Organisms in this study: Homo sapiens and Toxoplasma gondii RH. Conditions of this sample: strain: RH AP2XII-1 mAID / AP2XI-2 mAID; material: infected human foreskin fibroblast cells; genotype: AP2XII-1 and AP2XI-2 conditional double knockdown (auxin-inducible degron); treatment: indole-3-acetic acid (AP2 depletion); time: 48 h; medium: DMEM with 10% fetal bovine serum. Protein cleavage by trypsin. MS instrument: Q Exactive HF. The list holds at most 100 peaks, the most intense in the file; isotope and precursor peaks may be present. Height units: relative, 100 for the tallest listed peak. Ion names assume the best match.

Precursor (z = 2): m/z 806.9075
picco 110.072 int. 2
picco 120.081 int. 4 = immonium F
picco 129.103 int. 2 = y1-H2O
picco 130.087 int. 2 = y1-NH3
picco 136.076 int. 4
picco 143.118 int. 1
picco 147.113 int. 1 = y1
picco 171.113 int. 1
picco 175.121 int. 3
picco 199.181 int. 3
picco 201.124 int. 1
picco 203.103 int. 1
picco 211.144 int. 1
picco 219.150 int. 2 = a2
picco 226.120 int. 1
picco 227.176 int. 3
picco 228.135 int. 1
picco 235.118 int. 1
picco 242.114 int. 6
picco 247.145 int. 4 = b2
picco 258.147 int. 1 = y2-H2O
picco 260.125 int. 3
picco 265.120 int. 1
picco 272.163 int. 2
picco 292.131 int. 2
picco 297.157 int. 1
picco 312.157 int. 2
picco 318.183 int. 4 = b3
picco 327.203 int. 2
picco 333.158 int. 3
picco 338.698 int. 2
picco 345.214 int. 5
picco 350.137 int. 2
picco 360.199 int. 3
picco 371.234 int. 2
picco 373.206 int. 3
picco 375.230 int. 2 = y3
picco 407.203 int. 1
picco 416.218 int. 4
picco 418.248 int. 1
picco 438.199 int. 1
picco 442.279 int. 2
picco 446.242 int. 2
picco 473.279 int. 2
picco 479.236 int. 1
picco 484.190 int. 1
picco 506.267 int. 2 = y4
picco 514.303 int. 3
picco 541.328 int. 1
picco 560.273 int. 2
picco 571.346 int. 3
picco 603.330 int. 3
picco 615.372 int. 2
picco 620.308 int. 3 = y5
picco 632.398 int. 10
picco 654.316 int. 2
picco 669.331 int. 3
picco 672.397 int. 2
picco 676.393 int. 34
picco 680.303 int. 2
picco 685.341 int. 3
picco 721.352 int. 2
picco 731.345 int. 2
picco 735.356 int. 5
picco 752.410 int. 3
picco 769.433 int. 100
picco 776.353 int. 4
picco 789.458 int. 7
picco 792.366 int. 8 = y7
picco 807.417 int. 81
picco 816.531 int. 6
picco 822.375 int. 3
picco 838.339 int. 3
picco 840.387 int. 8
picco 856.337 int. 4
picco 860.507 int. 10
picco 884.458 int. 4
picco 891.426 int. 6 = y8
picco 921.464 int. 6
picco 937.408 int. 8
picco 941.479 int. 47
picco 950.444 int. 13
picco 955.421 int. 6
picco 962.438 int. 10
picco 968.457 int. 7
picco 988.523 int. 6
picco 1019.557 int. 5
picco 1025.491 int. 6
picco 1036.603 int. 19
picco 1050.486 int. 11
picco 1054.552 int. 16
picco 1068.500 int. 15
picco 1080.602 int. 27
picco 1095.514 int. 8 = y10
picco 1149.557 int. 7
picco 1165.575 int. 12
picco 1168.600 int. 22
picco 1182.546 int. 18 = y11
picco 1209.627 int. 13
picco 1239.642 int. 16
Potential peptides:
#1 FVAISGFVGDNMVEK (0.90)
Mods: none | Error: +2.3 ppm | Explained intensity: 9% | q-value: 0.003 | Observed mass: 1611.800 Da | Residues the ladder does not order: F1-V2, G6-F7, G9-D10, V13-E14